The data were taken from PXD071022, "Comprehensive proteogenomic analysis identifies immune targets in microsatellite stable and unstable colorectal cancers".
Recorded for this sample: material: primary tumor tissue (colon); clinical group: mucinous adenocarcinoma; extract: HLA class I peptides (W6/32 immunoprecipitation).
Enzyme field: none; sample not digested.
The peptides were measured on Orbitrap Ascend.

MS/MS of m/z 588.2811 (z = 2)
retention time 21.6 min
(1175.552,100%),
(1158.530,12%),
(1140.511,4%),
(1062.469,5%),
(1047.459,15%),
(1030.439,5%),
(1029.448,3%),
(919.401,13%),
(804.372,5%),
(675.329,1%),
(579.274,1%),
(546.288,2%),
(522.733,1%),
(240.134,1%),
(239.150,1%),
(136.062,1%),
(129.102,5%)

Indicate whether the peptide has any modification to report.
No reportable modification.

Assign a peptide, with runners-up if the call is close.
1. KQDEEEREL, 99%

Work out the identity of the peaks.
| m/z | ion |
|---|---|
| 239.150 | b2-H2O |
| 240.134 | b2-NH3 |
| 522.733 | b8++ |
| 546.288 | y4 |
| 579.274 | precursor-H2O++ |
| 675.329 | y5 |
| 804.372 | y6 |
| 919.401 | y7 |
| 1029.448 | y8-H2O |
| 1030.439 | y8-NH3 |
| 1047.459 | y8 |
| 1175.552 | precursor |

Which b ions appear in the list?
b8.

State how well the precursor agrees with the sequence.
Referenced to the computed m/z of 588.2806, the error is +0.9 ppm.